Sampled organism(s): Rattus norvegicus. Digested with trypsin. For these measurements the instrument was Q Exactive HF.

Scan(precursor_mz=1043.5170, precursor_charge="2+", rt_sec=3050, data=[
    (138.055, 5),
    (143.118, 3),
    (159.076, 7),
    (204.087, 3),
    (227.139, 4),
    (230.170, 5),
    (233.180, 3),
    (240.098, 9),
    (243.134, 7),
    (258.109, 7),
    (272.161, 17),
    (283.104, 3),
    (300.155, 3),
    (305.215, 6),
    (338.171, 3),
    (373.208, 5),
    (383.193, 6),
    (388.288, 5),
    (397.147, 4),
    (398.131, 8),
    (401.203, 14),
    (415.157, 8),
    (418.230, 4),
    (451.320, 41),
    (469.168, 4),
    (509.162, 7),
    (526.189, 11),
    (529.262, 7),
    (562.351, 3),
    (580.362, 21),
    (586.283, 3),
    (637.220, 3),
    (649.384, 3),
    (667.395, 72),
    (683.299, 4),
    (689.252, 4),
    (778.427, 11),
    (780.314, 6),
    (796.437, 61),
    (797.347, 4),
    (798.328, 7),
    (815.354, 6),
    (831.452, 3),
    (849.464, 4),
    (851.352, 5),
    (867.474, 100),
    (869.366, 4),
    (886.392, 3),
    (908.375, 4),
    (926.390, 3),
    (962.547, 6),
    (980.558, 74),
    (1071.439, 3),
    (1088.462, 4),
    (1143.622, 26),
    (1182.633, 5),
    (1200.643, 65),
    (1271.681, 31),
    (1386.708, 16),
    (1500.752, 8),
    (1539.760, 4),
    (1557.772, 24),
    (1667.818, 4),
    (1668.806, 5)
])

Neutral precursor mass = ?
Take the m/z, subtract 1.00728, multiply what remains by 2, and you get 2085.019 Da.

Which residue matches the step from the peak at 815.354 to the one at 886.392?
They sit 71.038 apart, and that matches alanine (A) (residue mass 71.037).

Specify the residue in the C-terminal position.
K = lysine.

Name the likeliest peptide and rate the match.
TGLEQGNDAGYLAESEK(tmtpro)
Estimated confidence: confident, 99%

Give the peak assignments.
159.08,b2
240.10,int(EQ-18)
243.13,int(LE)
258.11,int(EQ)
272.16,b3
300.16,int(GLE)
305.22,tag ion
373.21,a4
383.19,b4-18
401.20,b4
415.16,int(QGND)
451.32,y1
529.26,b5
562.35,y2-18
580.36,y2
586.28,b6
649.38,y3-18
667.40,y3
683.30,b7-17
778.43,y4-18
796.44,y4
797.35,b8-18
798.33,b8-17
815.35,b8
849.46,y5-18
867.47,y5
869.37,b9-17
886.39,b9
926.39,b10-17
962.55,y6-18
980.56,y6
1088.46,b11-18
1143.62,y7
1182.63,y8-18
1200.64,y8
1271.68,y9
1386.71,y10
1500.75,y11
1539.76,y12-18
1557.77,y12
1667.82,y13-18
1668.81,y13-17